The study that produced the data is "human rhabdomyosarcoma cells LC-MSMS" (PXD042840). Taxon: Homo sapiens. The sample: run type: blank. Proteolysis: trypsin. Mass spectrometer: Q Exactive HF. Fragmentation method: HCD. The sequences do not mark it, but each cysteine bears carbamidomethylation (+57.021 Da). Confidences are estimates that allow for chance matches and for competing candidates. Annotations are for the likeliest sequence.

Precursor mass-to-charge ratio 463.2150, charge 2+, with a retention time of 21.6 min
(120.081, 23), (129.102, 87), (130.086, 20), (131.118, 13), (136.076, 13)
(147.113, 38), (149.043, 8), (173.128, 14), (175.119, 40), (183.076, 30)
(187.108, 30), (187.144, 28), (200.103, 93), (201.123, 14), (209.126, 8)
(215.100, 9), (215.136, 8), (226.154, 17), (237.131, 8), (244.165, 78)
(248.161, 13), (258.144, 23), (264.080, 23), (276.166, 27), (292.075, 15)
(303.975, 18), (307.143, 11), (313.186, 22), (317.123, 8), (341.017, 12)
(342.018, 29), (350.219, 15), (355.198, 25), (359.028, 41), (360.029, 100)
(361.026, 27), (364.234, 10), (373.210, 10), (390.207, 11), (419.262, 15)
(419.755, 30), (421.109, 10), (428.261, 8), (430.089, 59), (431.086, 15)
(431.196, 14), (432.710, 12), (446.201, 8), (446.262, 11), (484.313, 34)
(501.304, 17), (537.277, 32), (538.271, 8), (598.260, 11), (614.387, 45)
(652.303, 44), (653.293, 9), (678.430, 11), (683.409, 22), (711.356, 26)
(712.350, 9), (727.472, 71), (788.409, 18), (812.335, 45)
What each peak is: y(1) at 175.12; y(4) at 390.21; y(5) at 537.28; y(6) at 652.30; y(7) at 812.34; immonium F at 120.08
Proposed peptide: ICDFGASR
Confidence: high
PTMs: only the fixed ones; Formula: C38H60N12O13S; Explained intensity: 12%; Backbone bonds with an ion: 5 of 7; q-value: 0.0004; Source protein: Mitogen-activated protein kinase kinase kinase 20 (MAP3K20, Q9NYL2); Taxon: Homo sapiens